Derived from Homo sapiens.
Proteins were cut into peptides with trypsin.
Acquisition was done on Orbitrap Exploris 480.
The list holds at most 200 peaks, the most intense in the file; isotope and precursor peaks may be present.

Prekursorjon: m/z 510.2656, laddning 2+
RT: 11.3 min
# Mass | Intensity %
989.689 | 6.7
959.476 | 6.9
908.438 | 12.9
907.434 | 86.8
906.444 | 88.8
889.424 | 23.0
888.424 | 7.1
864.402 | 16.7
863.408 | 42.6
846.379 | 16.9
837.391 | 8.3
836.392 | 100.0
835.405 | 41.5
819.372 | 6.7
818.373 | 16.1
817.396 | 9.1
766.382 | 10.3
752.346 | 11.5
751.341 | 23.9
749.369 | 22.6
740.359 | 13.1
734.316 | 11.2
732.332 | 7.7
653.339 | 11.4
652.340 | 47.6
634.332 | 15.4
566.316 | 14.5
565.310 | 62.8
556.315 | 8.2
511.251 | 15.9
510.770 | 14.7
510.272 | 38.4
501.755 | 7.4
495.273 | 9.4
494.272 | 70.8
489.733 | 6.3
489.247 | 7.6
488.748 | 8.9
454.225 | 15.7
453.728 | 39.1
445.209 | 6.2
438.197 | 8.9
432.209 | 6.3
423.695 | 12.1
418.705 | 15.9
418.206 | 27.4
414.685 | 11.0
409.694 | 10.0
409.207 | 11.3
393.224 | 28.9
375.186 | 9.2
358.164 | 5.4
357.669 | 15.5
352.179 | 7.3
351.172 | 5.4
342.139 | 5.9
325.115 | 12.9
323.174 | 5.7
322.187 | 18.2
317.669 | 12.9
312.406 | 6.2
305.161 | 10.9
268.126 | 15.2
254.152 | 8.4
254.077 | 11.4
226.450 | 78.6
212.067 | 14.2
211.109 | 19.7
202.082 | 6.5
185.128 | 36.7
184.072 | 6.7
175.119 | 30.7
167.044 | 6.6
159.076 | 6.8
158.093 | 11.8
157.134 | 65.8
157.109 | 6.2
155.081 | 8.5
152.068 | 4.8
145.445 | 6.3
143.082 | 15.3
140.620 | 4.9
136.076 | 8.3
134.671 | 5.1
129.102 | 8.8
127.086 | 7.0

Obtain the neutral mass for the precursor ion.
It comes to 1018.517 Da, via (m/z − 1.00728) × 2.

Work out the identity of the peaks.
[(175.119, "y1 +R"), (322.187, "y2 +F"), (393.224, "y3 +A"), (494.272, "y4 +T"), (565.310, "y5 +A"), (652.340, "y6 +S"), (766.382, "y7 +N"), (835.405, "y8 +S[-18.0106]"), (418.206, "y8(2+)"), (906.444, "y9 +A"), (453.728, "y9(2+)"), (185.128, "b2 +IA"), (254.152, "b3 +S[-18.0106]"), (157.109, "y1-H2O"), (158.093, "y1-NH3"), (305.161, "y2-NH3"), (634.332, "y6-H2O"), (317.669, "y6-H2O(2+)"), (375.186, "y7-NH3(2+)"), (817.396, "y8-H2O"), (818.373, "y8-NH3"), (409.694, "y8-NH3(2+)"), (888.424, "y9-H2O"), (889.424, "y9-NH3"), (445.209, "y9-NH3(2+)"), (438.197, "b5-NH3"), (157.134, "a2"), (501.755, "p-NH3(2+)"), (159.076, "SA internal"), (184.072, "S[-18.0106]N internal"), (202.082, "NS internal"), (342.139, "AS[-18.0106]NS internal"), (418.705, "y8(2+) 13C"), (495.273, "y4 13C"), (566.316, "y5 13C"), (653.339, "y6 13C"), (819.372, "y8-NH3 13C")]

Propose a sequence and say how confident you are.
1) IAS[-18.0106]NSATAFR (0.90)

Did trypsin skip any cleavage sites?
No, none.

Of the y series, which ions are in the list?
y1, y2, y3, y4, y5, y6, y7, y8 and y9.

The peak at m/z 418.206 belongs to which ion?
Peak m/z 418.206 -> y8(2+): the last 8 residues (SNSATAFR), charge 2+.

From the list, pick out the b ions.
b2 and b3.